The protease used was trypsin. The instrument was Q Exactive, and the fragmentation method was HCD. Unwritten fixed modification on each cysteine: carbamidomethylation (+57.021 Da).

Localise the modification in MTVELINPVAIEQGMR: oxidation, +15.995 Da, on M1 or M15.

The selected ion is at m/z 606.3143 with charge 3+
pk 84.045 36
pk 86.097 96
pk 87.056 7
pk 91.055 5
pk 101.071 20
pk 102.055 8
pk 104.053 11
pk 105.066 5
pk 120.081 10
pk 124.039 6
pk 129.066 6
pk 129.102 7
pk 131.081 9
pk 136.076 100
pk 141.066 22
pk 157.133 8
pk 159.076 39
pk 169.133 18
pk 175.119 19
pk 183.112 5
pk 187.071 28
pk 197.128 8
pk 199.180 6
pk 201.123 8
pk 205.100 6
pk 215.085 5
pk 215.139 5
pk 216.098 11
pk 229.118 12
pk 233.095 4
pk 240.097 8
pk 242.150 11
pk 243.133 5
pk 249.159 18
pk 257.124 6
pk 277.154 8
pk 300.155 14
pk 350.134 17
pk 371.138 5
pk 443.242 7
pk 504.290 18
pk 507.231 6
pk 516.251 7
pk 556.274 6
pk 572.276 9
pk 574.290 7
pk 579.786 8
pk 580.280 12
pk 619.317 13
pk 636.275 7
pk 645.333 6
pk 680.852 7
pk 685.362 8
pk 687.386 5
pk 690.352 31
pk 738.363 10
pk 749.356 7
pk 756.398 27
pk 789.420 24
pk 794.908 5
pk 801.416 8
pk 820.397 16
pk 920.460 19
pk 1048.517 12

M15, not M1, is consistent with b5 at 574.290, b7 at 801.416 and y7 at 820.397. The modification lies on M15, hence MTVELINPVAIEQGM(+15.99)R.

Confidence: 99%
Identified fragments: 84.045 immonium E-H2O; 86.097 immonium L/I; 87.056 immonium N; 101.071 immonium Q; 102.055 immonium E; 104.053 immonium M; 175.119 y1; 205.100 a2; 215.085 b2-H2O; 233.095 b2; 507.231 y4; 556.274 b5-H2O; 572.276 y5-CH4SO; 574.290 b5; 636.275 y5; 685.362 y6-CH4SO; 749.356 y6; 756.398 y7-CH4SO; 801.416 b7; 820.397 y7